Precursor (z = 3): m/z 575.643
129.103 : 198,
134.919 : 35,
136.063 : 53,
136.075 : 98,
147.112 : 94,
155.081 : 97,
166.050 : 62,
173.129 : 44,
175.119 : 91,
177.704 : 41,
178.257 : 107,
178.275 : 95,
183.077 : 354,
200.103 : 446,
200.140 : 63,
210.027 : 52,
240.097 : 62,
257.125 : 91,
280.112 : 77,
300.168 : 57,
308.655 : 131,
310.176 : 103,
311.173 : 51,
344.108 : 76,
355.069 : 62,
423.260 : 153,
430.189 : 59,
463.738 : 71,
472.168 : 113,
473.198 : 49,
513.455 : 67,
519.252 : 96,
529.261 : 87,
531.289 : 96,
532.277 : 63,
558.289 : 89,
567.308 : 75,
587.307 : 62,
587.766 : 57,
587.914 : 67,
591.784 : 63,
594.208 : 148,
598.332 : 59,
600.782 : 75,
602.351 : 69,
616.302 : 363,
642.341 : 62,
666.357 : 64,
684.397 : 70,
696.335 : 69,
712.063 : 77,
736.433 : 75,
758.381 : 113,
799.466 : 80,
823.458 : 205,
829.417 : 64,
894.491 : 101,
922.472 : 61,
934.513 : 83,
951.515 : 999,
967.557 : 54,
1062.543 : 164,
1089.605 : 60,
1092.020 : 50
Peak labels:
| m/z | ion |
|---|---|
| 175.12 | y1 |
| 519.25 | y5 |
| 616.30 | y6 |
| 308.66 | y6^2 |
| 758.38 | y8 |
| 829.42 | y9 |
| 463.74 | y10^2 |
| 799.47 | b7 |
| 967.56 | b9 |
Candidate: VIKTDELPAAAPADSAR
Match confidence: 0.90
Modifications: none
Chemical formula: C74H125N21O26
Theoretical neutral mass: 1723.9105 Da
Bonds covered: 6 of 16
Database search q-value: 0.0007
Protein match: Clustered mitochondria protein homolog (Cluh, A0A0R4J140)
Residues: 2-18
Protein's organism: Mus musculus
Measured neutral mass: 1723.907 Da
Likely co-fragmented peptide: AQGASDVVLYK (2+), giving y1 147.11, b2 200.10, b3 257.13, y2 310.18, y3 423.26, y7 823.46, y8 894.49, y9 951.52

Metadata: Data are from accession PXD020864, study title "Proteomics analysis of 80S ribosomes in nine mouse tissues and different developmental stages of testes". Species: Mus musculus. Sample conditions: material: kidney; time: adult; extract: 80S ribosome (monosome) proteins. Digestion of the proteins employed trypsin. Instrument used: Orbitrap Fusion Lumos. Fragmentation used: HCD.